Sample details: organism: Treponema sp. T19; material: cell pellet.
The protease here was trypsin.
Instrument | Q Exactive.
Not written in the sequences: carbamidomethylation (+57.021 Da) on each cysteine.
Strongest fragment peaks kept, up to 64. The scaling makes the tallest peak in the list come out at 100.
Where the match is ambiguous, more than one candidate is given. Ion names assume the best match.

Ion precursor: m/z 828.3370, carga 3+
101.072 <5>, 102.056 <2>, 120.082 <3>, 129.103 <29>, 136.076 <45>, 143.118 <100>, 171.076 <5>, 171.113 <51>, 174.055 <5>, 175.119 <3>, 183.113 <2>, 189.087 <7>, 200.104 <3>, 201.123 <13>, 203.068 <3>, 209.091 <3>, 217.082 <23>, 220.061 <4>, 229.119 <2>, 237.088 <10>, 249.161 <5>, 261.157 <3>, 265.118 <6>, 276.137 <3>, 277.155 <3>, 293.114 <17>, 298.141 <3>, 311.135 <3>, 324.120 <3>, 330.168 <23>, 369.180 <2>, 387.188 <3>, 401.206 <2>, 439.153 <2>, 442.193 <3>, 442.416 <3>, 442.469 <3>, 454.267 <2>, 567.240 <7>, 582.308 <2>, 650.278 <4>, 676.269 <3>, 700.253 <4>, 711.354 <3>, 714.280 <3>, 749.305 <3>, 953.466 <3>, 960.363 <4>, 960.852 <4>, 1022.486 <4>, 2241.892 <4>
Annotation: none
Peptide: no confident match
Observed mass: 2481.989 Da